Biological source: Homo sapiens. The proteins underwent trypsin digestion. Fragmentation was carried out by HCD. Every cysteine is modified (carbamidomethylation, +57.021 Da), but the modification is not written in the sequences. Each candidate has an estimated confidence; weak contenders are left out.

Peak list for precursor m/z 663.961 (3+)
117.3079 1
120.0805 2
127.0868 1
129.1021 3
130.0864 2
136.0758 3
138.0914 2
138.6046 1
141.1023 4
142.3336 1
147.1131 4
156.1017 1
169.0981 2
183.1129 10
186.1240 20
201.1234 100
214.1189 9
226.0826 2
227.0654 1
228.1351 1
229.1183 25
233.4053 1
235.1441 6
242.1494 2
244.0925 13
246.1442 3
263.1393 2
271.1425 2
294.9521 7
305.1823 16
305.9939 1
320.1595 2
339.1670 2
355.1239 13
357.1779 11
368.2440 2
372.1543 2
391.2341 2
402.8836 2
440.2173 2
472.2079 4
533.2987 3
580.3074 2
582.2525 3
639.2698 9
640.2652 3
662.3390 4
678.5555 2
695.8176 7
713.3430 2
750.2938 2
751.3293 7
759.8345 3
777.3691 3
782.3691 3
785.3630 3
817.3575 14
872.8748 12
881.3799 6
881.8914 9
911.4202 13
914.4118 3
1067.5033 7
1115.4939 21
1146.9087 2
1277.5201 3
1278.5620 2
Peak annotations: 147.1131: y1, 305.1823: y3, 533.2987: y5, 662.3390: y6, 777.3691: y7, 914.4118: y8, 1277.5201: y11, 639.2698: y11++, 695.8176: y12++, 759.8345: y13++, 817.3575: y14++, 881.3799: y15++, 229.1183: b2, 357.1779: b3, 472.2079: b4, 713.3430: b6, 129.1021: y1-H2O, 130.0864: y1-NH3, 751.3293: y13-NH3++, 872.8748: y15-NH3++, 339.1670: b3-H2O, 582.2525: b5-H2O, 782.3691: b7-H2O, 911.4202: b8-H2O, 201.1234: a2, 242.1494: int(LQ), 244.0925: int(QD), 372.1543: int(QDQ)
Match: DLQDQLSEM(+15.99)HDELDSAK
Reliability: secure
Other possibilities: n/a
Mods: oxidation on M9; Molecular formula: C80H128N22O35S; Calculated monoisotopic mass: 1988.8633 Da; Intensity explained: 63%; Backbone bonds with an ion: 11 of 16; Source protein: Cingulin-like protein 1 (CGNL1, Q0VF96); Location: 702-718; Order not shown by the fragments: D1-L2, S7-M9, L13-D14, S15-A16